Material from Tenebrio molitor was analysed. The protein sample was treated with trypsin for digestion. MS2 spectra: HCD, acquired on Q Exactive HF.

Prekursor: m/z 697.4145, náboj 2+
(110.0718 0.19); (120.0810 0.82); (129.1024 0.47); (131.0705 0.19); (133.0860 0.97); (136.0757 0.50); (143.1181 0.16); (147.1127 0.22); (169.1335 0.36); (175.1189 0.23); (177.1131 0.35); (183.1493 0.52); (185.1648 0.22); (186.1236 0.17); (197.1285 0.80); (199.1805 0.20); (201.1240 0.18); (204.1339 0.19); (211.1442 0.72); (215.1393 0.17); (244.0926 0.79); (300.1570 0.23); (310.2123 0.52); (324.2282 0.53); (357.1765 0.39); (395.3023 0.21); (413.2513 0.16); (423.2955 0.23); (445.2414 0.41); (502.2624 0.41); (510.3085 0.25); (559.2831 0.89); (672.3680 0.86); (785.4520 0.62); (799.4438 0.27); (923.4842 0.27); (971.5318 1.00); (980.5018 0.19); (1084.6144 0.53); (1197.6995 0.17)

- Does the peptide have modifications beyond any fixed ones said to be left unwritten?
  No reportable modification.

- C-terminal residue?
  Lysine, symbol K.

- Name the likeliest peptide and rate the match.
  VPIIWILGGPGSGK
ID confidence: near certain

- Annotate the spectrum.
  - y10, 971.5318
- y7, 559.2831
- y8, 672.3680
- b2, 197.1285
- int PI, 211.1442
- y9, 785.4520
- int PII, 324.2282
- y11, 1084.6144
- int PI-CO, 183.1493
- b3, 310.2123
- y1-H2O, 129.1024
- y5, 445.2414
- y6, 502.2624
- a2, 169.1335
- int PIIW, 510.3085
- b4, 423.2955
- y1, 147.1127
- a4, 395.3023
- y2, 204.1339
- y2-H2O, 186.1236
- y12, 1197.6995

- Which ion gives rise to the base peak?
  The ion observed at m/z 971.5318 is y10. It represents the last 10 residues (WILGGPGSGK), charge 1+.